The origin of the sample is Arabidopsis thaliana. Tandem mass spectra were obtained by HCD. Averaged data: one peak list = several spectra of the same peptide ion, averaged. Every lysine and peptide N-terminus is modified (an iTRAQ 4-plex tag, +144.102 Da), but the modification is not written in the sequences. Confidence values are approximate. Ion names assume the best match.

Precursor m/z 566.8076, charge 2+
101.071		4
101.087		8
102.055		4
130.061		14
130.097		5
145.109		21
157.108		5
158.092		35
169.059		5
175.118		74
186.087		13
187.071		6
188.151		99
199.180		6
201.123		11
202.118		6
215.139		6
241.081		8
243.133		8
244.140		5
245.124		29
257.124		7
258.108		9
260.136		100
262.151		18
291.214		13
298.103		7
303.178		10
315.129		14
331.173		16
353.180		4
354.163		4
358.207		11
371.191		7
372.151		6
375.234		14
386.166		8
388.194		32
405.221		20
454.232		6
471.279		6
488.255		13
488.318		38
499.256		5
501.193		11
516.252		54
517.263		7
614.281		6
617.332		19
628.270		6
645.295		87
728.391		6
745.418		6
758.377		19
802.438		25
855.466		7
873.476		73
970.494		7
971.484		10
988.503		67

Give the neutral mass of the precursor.
1131.601 Da = 2 × (m/z − 1.00728).

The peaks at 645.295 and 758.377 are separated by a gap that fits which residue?
Observed 113.082, residue mass 113.084, matched to leucine or isoleucine (L/I).

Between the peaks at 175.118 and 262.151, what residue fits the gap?
Gap of 87.033 observed, consistent with residue mass 87.032 for serine (S).

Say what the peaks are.
- imm. Q, 101.071
- imm. E, 102.055
- tag ion, 145.109
- y1-H2O, 157.108
- y1-NH3, 158.092
- y1, 175.118
- internal GQ, 186.087
- internal LS, 201.123
- internal EL-CO, 215.139
- internal EL, 243.133
- y2-H2O, 244.140
- y2-NH3, 245.124
- internal AGQ, 257.124
- internal QE, 258.108
- b1, 260.136
- y2, 262.151
- a2, 303.178
- internal GQE, 315.129
- b2, 331.173
- internal QEL-H2O, 353.180
- y3-NH3, 358.207
- internal QEL, 371.191
- y3, 375.234
- internal AGQE, 386.166
- b3, 388.194
- a4, 488.255
- y4, 488.318
- b4, 516.252
- b4 13C, 517.263
- b5-NH3, 628.270
- b5, 645.295
- y6-NH3, 728.391
- y6, 745.418
- b6, 758.377
- y7, 802.438
- y8-H2O, 855.466
- y8, 873.476

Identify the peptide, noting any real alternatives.
DAGQELLSR - 0.99

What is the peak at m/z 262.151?
Peak at m/z 262.151, assigned y2: the last 2 residues (SR), charge 1+.